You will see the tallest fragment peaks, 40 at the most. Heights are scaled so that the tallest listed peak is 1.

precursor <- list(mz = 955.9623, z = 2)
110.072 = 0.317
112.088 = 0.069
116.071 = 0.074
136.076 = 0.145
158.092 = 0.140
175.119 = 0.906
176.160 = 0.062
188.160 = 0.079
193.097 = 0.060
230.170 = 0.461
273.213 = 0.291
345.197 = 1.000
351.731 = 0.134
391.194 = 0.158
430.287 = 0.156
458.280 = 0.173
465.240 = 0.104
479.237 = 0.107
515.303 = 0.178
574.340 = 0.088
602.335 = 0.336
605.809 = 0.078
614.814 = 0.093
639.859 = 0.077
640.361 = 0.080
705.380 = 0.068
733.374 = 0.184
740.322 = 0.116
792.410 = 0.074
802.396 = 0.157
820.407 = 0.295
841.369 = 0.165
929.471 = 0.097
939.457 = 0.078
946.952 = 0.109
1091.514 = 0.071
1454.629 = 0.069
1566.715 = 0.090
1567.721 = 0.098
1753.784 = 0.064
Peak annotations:
mz,ion
175.119,y1
391.194,y3
740.322,y6
841.369,y7
1091.514,y9
1566.715,y14
345.197,b1
458.280,b2
515.303,b3
602.335,b4
733.374,b5
820.407,b6
479.237,b7(2+)
614.814,b10(2+)
158.092,y1-NH3
802.396,b6-H2O
939.457,b7-H2O
605.809,b10-H2O(2+)
430.287,a2
574.340,a4
705.380,a5
792.410,a6
946.952,precursor-H2O(2+)
110.072,imm. H
112.088,imm. R-NH3
136.076,imm. Y
230.170,intact tag
1567.721,y14 M+1
Candidates:
1) (tmt)-DLGSMSHLTGYETDR (prob. 0.99)
Elemental formula: C77[13C]4H128N21[15N]O29S; Calculated monoisotopic mass: 1909.9043 Da; Matched intensity: 83%; Bonds covered: 12 of 14

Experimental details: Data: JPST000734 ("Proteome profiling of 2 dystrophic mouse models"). Sample: Mus musculus. The sample: strain: C57BL/6 background; material: tibialis anterior muscle; health: mixed: healthy and Duchenne muscular dystrophy models; multiplexed genotypes: wild type, mdx, mdx52 (3 mice each); fraction: IEF fraction 45. The peptides come from proteins digested with trypsin. Instrument: Q Exactive; fragmentation: HCD.